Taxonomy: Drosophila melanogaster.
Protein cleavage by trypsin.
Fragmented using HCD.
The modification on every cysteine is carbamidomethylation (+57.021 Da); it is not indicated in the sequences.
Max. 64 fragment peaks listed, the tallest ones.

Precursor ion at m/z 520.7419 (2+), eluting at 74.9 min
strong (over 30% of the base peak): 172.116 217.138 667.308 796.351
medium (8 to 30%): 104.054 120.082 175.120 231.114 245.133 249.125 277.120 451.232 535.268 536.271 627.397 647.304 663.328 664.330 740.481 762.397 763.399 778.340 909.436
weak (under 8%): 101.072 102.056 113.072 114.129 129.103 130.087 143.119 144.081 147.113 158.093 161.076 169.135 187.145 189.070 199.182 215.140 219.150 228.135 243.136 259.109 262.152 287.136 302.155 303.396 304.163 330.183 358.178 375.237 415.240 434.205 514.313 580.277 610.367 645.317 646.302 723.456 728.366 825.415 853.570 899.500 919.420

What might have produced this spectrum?
1. MIESEFER (0.99)

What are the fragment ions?
175.12 y1, 304.16 y2, 451.23 y3, 580.28 y4, 667.31 y5, 796.35 y6, 909.44 y7, 245.13 b2, 158.09 y1-NH3, 287.14 y2-NH3, 434.21 y3-NH3, 778.34 y6-H2O, 217.14 a2, 215.14 int(IE-CO), 243.14 int(IE), 249.13 int(EF-CO), 259.11 int(EF-H2O), 277.12 int(EF), 102.06 imm. E, 104.05 imm. M, 120.08 imm. F
Likely co-fragmented peptide: GMIILNRPK (2+, m/z 521.32): 147.11 y1, 189.07 b2, 302.16 b3, 415.24 b4, 514.31 y4, 627.40 y5, 740.48 y6, 853.57 y7